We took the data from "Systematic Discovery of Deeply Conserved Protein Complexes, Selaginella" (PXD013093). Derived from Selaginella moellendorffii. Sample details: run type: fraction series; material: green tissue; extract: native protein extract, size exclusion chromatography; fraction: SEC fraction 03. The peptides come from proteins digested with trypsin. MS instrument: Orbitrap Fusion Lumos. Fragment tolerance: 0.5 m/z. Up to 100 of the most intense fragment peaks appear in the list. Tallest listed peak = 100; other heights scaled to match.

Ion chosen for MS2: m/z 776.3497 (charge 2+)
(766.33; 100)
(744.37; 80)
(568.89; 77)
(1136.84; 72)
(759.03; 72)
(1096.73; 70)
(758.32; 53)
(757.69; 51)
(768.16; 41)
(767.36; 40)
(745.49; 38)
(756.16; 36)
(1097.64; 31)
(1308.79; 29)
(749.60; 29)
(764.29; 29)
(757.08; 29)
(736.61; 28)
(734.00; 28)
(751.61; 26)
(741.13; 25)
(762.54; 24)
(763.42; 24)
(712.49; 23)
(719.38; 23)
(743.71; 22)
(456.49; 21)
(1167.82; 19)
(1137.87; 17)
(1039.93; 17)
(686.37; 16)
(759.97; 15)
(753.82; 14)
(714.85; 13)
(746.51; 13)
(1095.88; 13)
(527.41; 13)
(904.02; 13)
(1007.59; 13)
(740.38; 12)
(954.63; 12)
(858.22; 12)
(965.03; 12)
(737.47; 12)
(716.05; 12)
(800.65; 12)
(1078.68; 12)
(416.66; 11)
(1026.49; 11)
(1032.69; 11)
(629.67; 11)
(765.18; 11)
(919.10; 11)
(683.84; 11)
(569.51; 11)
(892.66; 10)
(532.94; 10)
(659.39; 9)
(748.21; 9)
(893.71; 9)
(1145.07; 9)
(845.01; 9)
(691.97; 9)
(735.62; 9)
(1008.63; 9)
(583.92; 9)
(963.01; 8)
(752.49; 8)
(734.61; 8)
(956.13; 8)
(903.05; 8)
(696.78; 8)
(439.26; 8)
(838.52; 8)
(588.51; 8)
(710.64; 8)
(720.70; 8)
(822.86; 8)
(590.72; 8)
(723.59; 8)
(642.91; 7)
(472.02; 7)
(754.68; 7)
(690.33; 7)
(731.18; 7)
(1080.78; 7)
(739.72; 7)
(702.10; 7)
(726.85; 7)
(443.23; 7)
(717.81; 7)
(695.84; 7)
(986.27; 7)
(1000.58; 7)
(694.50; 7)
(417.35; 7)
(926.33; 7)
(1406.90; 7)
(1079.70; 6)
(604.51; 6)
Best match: GAAANAGM(ox)M(ox)FAAPDPK (prob. 99%)
Modified residues: oxidation on M8 and oxidation on M9
Calculated mass: 1550.6857 Da
Bonds covered: 8 of 15
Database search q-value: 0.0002
Protein: Calcium load-activated calcium channel (SELMODRAFT_74617, D8QQT5)
Location: 169-184
Species: Selaginella moellendorffii
Observed mass: 1550.685 Da
Order taken from the database: A3-N5, G7-M8, M9-F10, A12-D14, P15-K16
Peaks accounted for:
  527.41 y5
  892.66 y8 +M(ox)FA
  1096.73 y10 +GM(ox)
  1167.82 y11 +A
  712.49 y14^2+ +AAN
  748.21 y15^2+ +A
  954.63 b10
  1308.79 b14
  1406.90 y14-17
  1007.59 b11-18
  456.49 y4 or b6
  1078.68 b12-18 or y10-18
  1097.64 y10 isotope